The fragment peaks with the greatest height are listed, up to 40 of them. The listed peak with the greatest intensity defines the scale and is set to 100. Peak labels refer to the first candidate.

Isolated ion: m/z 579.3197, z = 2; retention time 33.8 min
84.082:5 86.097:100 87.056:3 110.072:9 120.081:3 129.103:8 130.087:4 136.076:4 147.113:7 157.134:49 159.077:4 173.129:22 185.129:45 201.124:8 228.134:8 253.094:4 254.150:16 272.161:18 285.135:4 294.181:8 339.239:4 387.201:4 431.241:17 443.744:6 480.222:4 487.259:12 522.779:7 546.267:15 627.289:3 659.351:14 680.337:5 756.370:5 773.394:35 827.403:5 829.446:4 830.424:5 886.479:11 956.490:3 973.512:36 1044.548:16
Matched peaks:
m/z 84.082: imm K-NH3
m/z 86.097: imm L/I
m/z 87.056: imm N
m/z 110.072: imm H
m/z 120.081: imm F
m/z 129.103: y(1)-H2O
m/z 130.087: y(1)-NH3
m/z 147.113: y(1)
m/z 157.134: a(2)
m/z 159.077: int. AS
m/z 173.129: int. SL-CO
m/z 185.129: b(2)
m/z 201.124: int. SL
m/z 228.134: int. LN
m/z 253.094: int. DH
m/z 254.150: b(3)-H2O
m/z 272.161: b(3)
m/z 285.135: int. HF
m/z 294.181: y(2)
m/z 387.201: y(6)^2
m/z 431.241: y(3)
m/z 443.744: y(7)^2
m/z 480.222: int. NIDH
m/z 487.259: y(8)^2
m/z 522.779: y(9)^2
m/z 546.267: y(4)
m/z 659.351: y(5)
m/z 756.370: y(6)-NH3
m/z 773.394: y(6)
m/z 886.479: y(7)
m/z 956.490: y(8)-NH3
m/z 973.512: y(8)
m/z 1044.548: y(9)
Suggested sequence: LASLNIDHFK [0.99]
Modified residues: none
Molecular formula: C53H84N14O15
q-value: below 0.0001
Source protein: Outer membrane protein TolC (tolC, A0A6L9JMY8)
Residues: 215-224
Taxon: Photorhabdus laumondii
Neutral mass: 1156.625 Da
Stretches of unproven order: none

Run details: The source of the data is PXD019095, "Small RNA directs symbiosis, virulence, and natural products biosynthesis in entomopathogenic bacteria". Sample organism: Photorhabdus laumondii. Protease for the digest: trypsin. Run on Q Exactive.